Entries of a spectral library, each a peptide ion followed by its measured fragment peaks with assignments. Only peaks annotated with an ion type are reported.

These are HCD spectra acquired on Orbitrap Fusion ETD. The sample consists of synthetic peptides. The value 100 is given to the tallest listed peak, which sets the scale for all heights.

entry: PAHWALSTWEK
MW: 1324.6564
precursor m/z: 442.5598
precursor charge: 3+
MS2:
102.05;4 "Imm-E"
110.07;49 "Imm-H"
129.10;23 "y1-H2O"
130.07;40 "y2-NH3^2"
130.09;19 "y1-NH3"
141.10;3 "a2"
147.11;30 "y1"
157.13;7 "int. AL-CO"
159.09;81 "Imm-W"
173.13;7 "int. LS-CO"
185.13;8 "int. AL"
189.09;3 "int. ST"
201.12;9 "int. LS"
209.10;13 "int. AH"
246.62;31 "b4^2"
258.15;21 "y2-H2O"
260.14;3 "int. TW-CO"
276.16;24 "y2"
278.16;2 "a3"
282.14;46 "b5^2"
288.13;10 "int. TW"
306.16;54 "b3"
316.13;8 "int. WE"
338.68;3 "b6^2"
373.20;6 "b7-H2O^2"
395.18;9 "int. AHW"
417.17;3 "int. TWE"
462.23;32 "y3"
464.24;9 "a4"
466.22;7 "int. AHWA"
492.23;22 "b4"
504.20;3 "int. STWE"
535.28;16 "a5"
545.26;7 "b5-H2O"
563.27;99 "b5"
579.30;2 "y9^2"
614.81;3 "y10^2"
632.30;7 "y5-H2O"
650.31;100 "y5"
676.35;13 "b6"
745.38;8 "b7-H2O"
763.40;48 "b7"
834.44;15 "y7"
835.43;2 "y7+i"
1020.51;8 "y8"
$$$$
Conf.: confident, 99%

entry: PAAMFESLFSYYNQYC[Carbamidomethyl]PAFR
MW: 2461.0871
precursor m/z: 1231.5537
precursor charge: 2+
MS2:
120.08;5 "Imm-F"
141.10;12 "a2"
169.10;33 "b2"
175.09;2 "int. AM-CO"
175.12;18 "y1"
203.08;3 "int. AM"
212.14;2 "a3"
240.13;100 "b3"
251.12;2 "int. MF-CO"
274.12;2 "int. AAM"
277.12;9 "int. FE"
279.12;7 "int. MF"
305.16;2 "y2-NH3"
322.19;5 "y2"
343.18;28 "a4"
346.14;3 "int. FES-H2O"
350.15;3 "int. AMF"
364.15;7 "int. FES"
371.17;40 "b4"
406.17;2 "int. YNQ"
408.16;8 "int. MFE"
473.25;7 "y4-NH3"
479.20;3 "int. AMFE"
490.28;65 "y4"
518.24;22 "b5"
619.29;8 "a6"
633.28;7 "y5-NH3"
647.28;25 "b6"
650.31;36 "y5"
716.30;13 "b7-H2O"
734.32;26 "b7"
813.37;27 "y6"
819.41;12 "a8"
829.39;14 "b8-H2O"
847.40;13 "b8"
924.41;3 "y7-NH3"
941.42;17 "y7"
976.46;3 "b9-H2O"
994.47;7 "b9"
1038.45;3 "y8-NH3"
1055.47;35 "y8"
1063.48;2 "b10-H2O"
1218.53;45 "y9"
1381.59;29 "y10"
1468.64;66 "y11"
1615.70;41 "y12"
1728.78;8 "y13"
1944.85;6 "y15"
$$$$
Conf.: confident, 99%

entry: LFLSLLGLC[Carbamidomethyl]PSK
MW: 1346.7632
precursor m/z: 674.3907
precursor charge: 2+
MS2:
120.08;53 "Imm-F"
129.10;12 "y1-H2O"
130.09;2 "y1-NH3"
147.11;9 "y1"
171.11;3 "int. LG"
173.13;5 "int. LS-CO"
199.18;4 "int. LL-CO"
201.12;14 "int. LS"
227.18;10 "int. LL"
233.16;91 "a2"
234.14;4 "y2"
261.16;88 "b2"
296.20;26 "int. LSL-H2O"
314.21;5 "int. LSL"
330.18;5 "int. FLS-H2O"
331.20;54 "y3"
348.19;5 "int. FLS"
374.24;6 "b3"
443.26;28 "b4-H2O"
461.28;15 "b4"
474.20;4 "y4-NH3"
491.23;32 "y4"
546.36;5 "a5"
556.35;11 "b5-H2O"
574.36;11 "b5"
604.31;5 "y5"
661.33;100 "y6"
774.42;65 "y7"
887.50;35 "y8"
974.53;79 "y9"
1087.62;67 "y10"
$$$$
Conf.: confident, 99%